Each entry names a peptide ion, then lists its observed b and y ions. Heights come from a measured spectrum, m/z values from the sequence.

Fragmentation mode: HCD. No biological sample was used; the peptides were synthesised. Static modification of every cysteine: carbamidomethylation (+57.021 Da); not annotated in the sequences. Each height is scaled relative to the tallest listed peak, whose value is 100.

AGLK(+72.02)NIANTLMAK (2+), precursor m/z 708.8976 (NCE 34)
* 129.0659 4 (b2)
* 147.1128 28 (y1)
* 218.1499 37 (y2)
* 242.1499 40 (b3)
* 349.1904 37 (y3)
* 442.2660 17 (b4)
* 462.2745 18 (y4)
* 556.3090 11 (b5)
* 563.3221 17 (y5)
* 588.3263 8 (y10++)
* 669.3930 5 (b6)
* 677.3651 27 (y6)
* 748.4022 95 (y7)
* 861.4863 45 (y8)
* 975.5292 100 (y9)
* 1175.6453 25 (y10)

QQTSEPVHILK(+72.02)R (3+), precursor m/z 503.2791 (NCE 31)
* 175.1190 100 (y1)
* 257.1244 4 (b2)
* 301.2052 3 (y4++)
* 369.7347 23 (y5++)
* 375.2350 8 (y2)
* 419.2689 6 (y6++)
* 445.2041 12 (b4)
* 454.2170 1 (b8++)
* 467.7953 28 (y7++)
* 488.3191 15 (y3)
* 532.3166 4 (y8++)
* 574.2467 1 (b5)
* 575.8326 11 (y9++)
* 601.4032 21 (y4)
* 626.3564 12 (y10++)
* 738.4621 16 (y5)
* 770.3679 1 (b7)
* 837.5305 1 (y6)
* 934.5833 6 (y7)
* 1063.6259 1 (y8)

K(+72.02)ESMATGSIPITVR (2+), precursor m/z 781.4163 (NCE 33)
* 175.1190 17 (y1)
* 274.1874 3 (y2)
* 330.1660 44 (b2)
* 375.2350 10 (y3)
* 393.2476 2 (y7++)
* 417.1980 60 (b3)
* 488.3191 2 (y4)
* 548.2385 4 (b4)
* 585.3719 77 (y5)
* 619.2756 3 (b5)
* 698.4559 11 (y6)
* 720.3232 2 (b6)
* 777.3447 1 (b7)
* 785.4880 15 (y7)
* 842.5094 63 (y8)
* 864.3768 1 (b8)
* 943.5571 92 (y9)
* 977.4608 1 (b9)
* 1014.5942 76 (y10)
* 1145.6348 29 (y11)
* 1232.6667 100 (y12)
* 1361.7094 17 (y13)
* 1387.7137 2 (b13)